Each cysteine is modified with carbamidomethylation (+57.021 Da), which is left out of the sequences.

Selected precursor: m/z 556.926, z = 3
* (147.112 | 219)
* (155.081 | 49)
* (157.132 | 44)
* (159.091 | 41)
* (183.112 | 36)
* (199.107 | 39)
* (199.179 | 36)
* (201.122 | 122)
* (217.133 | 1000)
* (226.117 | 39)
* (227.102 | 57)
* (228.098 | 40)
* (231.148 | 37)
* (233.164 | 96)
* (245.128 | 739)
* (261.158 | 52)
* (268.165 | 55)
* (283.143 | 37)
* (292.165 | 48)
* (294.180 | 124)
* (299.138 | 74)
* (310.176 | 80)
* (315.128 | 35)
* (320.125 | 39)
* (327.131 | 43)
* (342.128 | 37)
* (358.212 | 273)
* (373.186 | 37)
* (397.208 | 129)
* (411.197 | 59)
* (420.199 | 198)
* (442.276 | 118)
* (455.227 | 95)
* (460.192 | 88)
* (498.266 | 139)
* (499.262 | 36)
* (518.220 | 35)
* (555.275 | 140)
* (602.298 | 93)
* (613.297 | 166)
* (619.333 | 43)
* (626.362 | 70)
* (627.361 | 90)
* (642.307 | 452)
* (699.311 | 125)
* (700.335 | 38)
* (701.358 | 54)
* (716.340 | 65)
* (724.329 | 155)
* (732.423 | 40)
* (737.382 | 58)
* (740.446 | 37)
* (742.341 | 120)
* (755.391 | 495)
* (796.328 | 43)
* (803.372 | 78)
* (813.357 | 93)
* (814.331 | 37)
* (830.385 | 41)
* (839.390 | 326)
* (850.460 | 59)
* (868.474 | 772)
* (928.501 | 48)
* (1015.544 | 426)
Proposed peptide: KYYFNNPEDGFFK
P(correct): 99%
Monoisotopic mass: 1667.7620 Da | Matched intensity: 25% | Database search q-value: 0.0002 | Protein: ER membrane protein complex subunit 3 (EMC3, Q9P0I2) | Location: 77-89 | Species: Homo sapiens | Measured neutral mass: 1667.756 Da
Identified fragments: 147.11 (y1), 292.17 (b2), 294.18 (y2), 320.13 (internal-DGF), 342.13 (internal-PED), 411.20 (y7-H2O 2+), 420.20 (y7 2+), 455.23 (b3), 498.27 (y4), 602.30 (b4), 613.30 (y5), 699.31 (b5-NH3), 716.34 (b5), 724.33 (y6-H2O), 742.34 (y6), 813.36 (b6-NH3), 830.39 (b6), 839.39 (y7)

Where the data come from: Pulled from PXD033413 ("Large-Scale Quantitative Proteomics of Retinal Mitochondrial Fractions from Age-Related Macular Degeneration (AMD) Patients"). Species of origin: Homo sapiens. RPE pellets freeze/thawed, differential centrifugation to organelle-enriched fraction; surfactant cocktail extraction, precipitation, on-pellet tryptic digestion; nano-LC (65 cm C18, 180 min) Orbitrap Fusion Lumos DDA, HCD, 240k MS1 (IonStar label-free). Conditions of this sample: material: retinal pigment epithelium, organelle-enriched fraction; clinical group: no AMD (Minnesota Grading System stage 1). The protein sample was treated with trypsin for digestion. Note that the instrument was Orbitrap Fusion Lumos.